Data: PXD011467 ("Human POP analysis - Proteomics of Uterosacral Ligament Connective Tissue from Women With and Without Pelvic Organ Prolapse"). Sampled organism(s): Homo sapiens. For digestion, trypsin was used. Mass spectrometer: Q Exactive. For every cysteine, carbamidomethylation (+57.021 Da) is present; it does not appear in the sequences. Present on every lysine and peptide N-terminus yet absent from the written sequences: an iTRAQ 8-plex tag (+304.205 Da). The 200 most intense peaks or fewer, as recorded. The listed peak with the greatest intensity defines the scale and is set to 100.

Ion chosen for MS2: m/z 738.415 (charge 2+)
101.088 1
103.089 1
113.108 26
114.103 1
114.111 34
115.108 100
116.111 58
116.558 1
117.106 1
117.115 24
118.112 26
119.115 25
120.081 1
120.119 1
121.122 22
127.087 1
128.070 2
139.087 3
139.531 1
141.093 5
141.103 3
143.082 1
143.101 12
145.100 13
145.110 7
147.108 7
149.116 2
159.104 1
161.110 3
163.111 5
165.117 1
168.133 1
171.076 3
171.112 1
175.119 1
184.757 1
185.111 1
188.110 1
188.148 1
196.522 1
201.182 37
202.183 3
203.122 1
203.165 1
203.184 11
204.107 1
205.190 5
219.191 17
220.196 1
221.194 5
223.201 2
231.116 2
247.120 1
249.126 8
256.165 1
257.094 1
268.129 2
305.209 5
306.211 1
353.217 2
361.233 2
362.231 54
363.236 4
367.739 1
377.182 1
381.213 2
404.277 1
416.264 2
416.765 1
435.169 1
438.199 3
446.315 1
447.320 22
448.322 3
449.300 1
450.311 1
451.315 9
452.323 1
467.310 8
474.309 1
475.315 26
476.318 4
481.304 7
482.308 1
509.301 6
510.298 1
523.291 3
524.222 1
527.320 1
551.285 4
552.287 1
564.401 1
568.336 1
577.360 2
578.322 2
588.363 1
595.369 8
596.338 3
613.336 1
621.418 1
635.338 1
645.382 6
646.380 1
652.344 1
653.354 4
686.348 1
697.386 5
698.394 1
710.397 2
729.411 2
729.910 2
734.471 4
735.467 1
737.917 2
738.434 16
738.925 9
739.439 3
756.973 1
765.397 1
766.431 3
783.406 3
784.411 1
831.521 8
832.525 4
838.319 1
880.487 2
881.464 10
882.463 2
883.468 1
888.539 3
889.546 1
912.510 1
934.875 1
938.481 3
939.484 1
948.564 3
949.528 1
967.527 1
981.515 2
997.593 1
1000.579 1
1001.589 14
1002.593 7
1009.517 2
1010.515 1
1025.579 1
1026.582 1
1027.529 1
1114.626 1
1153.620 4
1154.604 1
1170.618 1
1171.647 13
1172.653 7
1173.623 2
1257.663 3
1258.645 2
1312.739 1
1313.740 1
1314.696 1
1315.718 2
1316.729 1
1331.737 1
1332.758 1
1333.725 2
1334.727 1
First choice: GFSLGDSGK [fair, 75%]; another sequence or form [speculative, 25%]
Observed mass: 1474.815 Da
Fragment assignments: 451.315 = y1, 595.369 = y3, 710.397 = y4, 880.487 = y6, 967.527 = y7, 1114.626 = y8, 362.231 = b1, 509.301 = b2, 596.338 = b3, 766.431 = b5, 881.464 = b6, 577.360 = y3-H2O, 949.528 = y7-H2O, 578.322 = b3-H2O, 481.304 = a2, 568.336 = a3, 729.411 = precursor-H2O++, 305.209 = cleaved tag, 113.108 = tag reporter, 114.103 = tag reporter, 114.111 = tag reporter, 115.108 = tag reporter, 116.111 = tag reporter, 117.106 = tag reporter, 117.115 = tag reporter, 118.112 = tag reporter, 119.115 = tag reporter, 120.119 = tag reporter, 121.122 = tag reporter, 306.211 = cleaved tag isotope, 363.236 = b1 isotope, 452.323 = y1 isotope, 482.308 = a2 isotope, 729.910 = precursor-H2O++ isotope, 882.463 = b6 isotope, 883.468 = b6 2nd isotope